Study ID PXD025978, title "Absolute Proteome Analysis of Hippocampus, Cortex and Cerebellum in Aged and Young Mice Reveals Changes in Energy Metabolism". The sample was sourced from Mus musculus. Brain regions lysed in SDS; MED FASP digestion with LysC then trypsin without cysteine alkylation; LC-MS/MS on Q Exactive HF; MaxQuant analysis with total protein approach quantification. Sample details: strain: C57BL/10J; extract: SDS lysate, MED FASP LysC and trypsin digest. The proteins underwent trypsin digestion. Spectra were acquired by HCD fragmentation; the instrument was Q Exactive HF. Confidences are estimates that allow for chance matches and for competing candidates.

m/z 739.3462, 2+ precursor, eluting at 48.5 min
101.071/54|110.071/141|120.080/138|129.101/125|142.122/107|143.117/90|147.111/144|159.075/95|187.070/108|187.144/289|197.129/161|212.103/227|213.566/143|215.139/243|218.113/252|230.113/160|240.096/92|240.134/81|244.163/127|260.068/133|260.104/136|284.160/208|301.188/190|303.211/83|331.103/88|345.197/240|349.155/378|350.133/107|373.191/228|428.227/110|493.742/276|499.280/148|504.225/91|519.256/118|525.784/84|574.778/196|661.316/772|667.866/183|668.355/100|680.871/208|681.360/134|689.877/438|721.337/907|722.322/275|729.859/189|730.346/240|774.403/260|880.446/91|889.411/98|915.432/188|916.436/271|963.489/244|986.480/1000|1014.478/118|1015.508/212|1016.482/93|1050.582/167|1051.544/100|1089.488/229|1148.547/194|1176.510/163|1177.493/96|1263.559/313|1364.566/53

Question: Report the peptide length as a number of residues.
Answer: Residue count: 14.

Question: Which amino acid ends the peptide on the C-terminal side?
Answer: K, that is, lysine.

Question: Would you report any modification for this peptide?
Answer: The answer is no.

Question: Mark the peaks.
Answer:
147.111	y1
661.316	y6
774.403	y7
889.411	y8
986.480	y9
493.742	y9^2+
1089.488	y10
1176.510	y11
1263.559	y12
215.139	b2
129.101	y1-18
197.129	b2-18
284.160	b3-18
187.144	a2
730.346	precursor-18^2+
101.071	immonium Q

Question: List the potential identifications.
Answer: LTSSCPDLPSQSDK, 99%